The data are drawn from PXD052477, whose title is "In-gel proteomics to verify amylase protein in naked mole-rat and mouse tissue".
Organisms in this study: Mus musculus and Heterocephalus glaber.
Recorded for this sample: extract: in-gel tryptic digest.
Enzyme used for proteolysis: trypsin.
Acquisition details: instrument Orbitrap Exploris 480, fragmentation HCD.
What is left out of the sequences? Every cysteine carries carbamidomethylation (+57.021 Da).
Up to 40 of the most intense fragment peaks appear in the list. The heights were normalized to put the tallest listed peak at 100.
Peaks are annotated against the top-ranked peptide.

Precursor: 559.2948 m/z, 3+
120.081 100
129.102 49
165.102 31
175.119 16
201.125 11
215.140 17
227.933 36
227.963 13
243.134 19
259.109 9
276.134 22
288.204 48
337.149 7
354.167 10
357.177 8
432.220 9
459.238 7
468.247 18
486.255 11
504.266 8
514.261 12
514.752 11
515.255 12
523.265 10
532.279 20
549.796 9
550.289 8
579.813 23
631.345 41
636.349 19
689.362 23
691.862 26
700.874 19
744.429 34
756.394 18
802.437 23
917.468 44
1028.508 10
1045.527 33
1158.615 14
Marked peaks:
175.119	y1
432.220	y3
689.362	y5
802.437	y6
917.468	y7
459.238	y7++
1045.527	y8
523.265	y8++
1158.615	y9
579.813	y9++
636.349	y10++
700.874	y11++
276.134	b2
631.345	b5
1028.508	y8-NH3
514.261	y8-H2O++
514.752	y8-NH3++
691.862	y11-H2O++
756.394	y12-NH3++
259.109	b2-NH3
215.140	internal EL-CO
243.134	internal EL
357.177	internal LQD
486.255	internal DLEK
120.081	imm. F
515.255	y8-NH3++ iso1
Match: FQELLQDLEKQER
How sure: 99%
Alternatives: none
Modified residues: none
Chemical formula: C73H118N20O25
Theoretical neutral mass: 1674.8577 Da
Bonds covered: 9 of 12
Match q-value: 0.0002